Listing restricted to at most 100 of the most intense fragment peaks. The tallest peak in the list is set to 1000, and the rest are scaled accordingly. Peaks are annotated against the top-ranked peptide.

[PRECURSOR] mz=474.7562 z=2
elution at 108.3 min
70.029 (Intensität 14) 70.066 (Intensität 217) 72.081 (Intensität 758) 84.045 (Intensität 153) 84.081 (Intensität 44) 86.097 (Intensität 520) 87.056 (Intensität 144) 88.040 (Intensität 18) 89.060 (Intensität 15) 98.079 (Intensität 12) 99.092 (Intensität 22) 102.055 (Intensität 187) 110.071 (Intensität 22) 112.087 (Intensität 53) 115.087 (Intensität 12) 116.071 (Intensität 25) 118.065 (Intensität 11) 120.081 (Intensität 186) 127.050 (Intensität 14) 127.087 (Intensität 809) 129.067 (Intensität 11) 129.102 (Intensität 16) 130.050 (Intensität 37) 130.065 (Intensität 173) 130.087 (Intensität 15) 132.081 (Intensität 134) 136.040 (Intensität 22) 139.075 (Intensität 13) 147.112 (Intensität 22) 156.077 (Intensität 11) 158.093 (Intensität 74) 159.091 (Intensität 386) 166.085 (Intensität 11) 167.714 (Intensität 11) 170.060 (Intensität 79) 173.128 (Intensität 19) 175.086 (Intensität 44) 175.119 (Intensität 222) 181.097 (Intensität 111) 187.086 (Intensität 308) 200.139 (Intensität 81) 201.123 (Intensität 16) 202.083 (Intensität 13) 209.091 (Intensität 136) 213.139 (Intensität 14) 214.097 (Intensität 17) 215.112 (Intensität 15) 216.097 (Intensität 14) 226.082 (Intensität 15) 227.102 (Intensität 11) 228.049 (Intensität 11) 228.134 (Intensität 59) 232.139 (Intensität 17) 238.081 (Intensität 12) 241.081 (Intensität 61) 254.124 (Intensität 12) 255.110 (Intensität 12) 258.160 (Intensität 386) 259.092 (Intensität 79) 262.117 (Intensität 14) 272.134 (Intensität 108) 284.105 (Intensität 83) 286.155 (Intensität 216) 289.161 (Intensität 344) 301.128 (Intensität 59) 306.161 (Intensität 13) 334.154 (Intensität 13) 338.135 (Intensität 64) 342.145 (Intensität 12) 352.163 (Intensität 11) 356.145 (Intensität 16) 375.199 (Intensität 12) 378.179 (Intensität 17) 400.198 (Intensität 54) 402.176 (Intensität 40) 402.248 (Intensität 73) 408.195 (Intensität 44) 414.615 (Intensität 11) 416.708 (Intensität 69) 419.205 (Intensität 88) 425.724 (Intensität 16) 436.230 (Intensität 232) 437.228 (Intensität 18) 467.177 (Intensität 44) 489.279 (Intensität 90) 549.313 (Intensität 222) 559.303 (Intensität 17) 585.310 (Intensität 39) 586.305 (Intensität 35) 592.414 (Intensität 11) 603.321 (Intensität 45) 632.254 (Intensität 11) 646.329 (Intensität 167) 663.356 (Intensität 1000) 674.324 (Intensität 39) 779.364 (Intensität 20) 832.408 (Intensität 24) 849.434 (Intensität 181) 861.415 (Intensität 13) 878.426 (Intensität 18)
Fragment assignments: y1 175.119, y2 289.161, y3 436.230, y4 549.313, y5 663.356, y6 849.434, b2 286.155, b3 400.198, y1-NH3 158.093, y2-NH3 272.134, y3-NH3 419.205, y5-NH3 646.329, y6-NH3 832.408, y6-NH3²⁺ 416.708, a2 258.160, NI-CO internal 200.139, NI internal 228.134, FN internal 262.117, WN internal 301.128, NIF internal 375.199, imm V 72.081, imm L/I 86.097, imm N 87.056, imm R-NH3 112.087, imm F 120.081, imm W 159.091
Candidates, best first:
1) VWNIFNR [0.99]
Monoisotopic mass: 947.4977 Da; Bonds covered: 6 of 6; Protein match: Protein mono-ADP-ribosyltransferase PARP12 (Parp12, Q8BZ20); Location: 523-529; Stretches of unproven order: none
Probable second peptide in the scan: EPEEFWNSLGGR [z=3] - b2 227.102, y2 232.139, b3 356.145, y4 402.248, y5 489.279, y6 603.321, b5 632.254

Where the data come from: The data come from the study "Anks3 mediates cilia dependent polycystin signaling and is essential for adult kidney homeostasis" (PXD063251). Taxon: Mus musculus. Proteins were cut into peptides with trypsin. Tandem mass spectra were obtained on Q Exactive Plus.